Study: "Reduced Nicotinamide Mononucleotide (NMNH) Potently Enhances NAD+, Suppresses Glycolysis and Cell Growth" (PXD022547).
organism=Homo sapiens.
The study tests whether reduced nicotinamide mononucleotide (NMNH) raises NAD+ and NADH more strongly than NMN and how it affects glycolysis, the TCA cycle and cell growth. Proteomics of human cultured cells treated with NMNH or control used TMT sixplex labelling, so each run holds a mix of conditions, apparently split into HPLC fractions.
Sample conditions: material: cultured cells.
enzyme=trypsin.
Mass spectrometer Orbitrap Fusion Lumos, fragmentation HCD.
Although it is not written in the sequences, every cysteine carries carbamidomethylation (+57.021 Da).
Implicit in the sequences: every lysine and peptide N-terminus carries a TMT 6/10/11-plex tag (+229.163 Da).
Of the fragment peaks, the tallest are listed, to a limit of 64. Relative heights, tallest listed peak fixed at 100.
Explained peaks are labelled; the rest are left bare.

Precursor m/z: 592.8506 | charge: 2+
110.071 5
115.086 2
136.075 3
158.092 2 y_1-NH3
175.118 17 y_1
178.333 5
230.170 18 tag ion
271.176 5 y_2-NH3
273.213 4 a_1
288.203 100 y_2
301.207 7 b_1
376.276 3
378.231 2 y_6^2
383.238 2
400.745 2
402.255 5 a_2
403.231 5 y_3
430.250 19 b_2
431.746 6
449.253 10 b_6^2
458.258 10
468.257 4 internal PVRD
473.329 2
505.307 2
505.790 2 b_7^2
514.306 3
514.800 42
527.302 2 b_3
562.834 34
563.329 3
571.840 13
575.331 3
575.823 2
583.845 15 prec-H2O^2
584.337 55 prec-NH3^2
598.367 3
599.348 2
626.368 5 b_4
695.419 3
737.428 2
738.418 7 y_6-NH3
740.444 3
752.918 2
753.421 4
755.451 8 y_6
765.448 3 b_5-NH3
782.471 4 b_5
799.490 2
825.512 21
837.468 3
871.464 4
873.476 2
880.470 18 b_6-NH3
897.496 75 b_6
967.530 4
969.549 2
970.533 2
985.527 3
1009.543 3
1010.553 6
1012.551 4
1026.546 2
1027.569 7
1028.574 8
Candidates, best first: {"AEPVRDIR": "high, 99%"}
Modifications: only the fixed ones
Explained intensity: 63%
Cleavages seen: 7 of 7
Species: Homo sapiens